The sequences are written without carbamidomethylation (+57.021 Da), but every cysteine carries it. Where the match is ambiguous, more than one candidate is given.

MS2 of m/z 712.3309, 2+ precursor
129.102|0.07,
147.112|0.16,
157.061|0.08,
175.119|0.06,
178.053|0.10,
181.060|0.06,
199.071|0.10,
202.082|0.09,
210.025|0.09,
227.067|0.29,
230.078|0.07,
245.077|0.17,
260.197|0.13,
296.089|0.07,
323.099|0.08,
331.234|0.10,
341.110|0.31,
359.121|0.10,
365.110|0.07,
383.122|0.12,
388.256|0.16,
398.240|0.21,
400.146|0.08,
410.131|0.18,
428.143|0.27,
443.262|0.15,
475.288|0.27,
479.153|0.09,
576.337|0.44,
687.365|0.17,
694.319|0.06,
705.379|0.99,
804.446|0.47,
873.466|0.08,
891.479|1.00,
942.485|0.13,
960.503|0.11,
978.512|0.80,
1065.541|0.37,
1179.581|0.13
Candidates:
1. EDNSSSVETSGALK: 99%
Chemical formula: C56H94N16O27
Calculated monoisotopic mass: 1422.6474 Da
Error: -0.1 ppm
Bond coverage: 12 of 13
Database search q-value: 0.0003
Observed mass: 1422.647 Da
Residues whose order the peaks leave open: E1-D2
Marked peaks: 129.102: y1-H2O; 147.112: y1; 202.082: int(NS); 227.067: b2-H2O; 230.078: int(DN); 245.077: b2; 260.197: y2; 331.234: y3; 341.110: b3-H2O; 359.121: b3; 388.256: y4; 428.143: b4-H2O; 475.288: y5; 576.337: y6; 687.365: y7-H2O; 705.379: y7; 804.446: y8; 873.466: y9-H2O; 891.479: y9; 960.503: y10-H2O; 978.512: y10; 1065.541: y11; 1179.581: y12

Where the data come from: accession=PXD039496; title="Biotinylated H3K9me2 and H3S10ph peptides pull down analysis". Sample organism: Mus musculus. Conditions of this sample: strain: EGFP-SSC cell line; material: spermatogonial stem cell lysate; treatment: H3S10ph peptide bait; time: 48 h differentiation co-culture; extract: biotin-streptavidin peptide pull-down, on-bead digest. Proteolysis: trypsin. The spectra were recorded on Orbitrap Fusion Lumos. Note that fragments of known charge are reported as if singly charged.